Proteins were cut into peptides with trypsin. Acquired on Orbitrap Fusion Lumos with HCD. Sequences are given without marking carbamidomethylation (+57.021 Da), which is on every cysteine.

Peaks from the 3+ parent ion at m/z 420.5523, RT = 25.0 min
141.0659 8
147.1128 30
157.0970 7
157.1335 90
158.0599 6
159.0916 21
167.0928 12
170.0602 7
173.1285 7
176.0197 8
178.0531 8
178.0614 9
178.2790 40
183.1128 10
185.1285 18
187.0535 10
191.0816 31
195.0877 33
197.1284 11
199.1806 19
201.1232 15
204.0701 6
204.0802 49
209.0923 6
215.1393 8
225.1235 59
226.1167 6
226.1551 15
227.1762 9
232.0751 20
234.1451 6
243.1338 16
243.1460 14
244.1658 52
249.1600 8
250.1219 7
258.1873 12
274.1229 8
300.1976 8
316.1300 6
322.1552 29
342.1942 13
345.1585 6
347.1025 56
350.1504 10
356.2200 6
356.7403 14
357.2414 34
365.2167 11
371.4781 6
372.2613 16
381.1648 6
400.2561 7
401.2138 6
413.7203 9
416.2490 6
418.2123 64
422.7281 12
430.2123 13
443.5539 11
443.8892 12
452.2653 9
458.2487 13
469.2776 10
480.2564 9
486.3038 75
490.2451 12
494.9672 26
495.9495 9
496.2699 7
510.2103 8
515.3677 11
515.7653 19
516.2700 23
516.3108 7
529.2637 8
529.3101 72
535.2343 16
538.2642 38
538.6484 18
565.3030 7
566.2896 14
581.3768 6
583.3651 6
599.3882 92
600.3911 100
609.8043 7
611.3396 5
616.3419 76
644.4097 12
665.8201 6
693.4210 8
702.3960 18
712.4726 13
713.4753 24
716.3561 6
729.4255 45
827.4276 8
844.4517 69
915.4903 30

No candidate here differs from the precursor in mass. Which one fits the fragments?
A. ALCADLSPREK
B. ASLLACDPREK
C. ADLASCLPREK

The answer is A. Per candidate, the matched b and y ions number 12 for A, 2 for B and 2 for C.

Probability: 99%
Annotation: y1 at 147.1128, a2 at 157.1335, b2 at 185.1285, b3 at 345.1585, int. CAD at 347.1025, y6 2+ at 365.2167, y7-H2O 2+ at 413.7203, y7 2+ at 422.7281, y8 2+ at 458.2487, y9-H2O 2+ at 529.2637, y4 at 529.3101, y9 2+ at 538.2642, y5 at 616.3419, y6 at 729.4255, y7-NH3 at 827.4276, y7 at 844.4517, y8 at 915.4903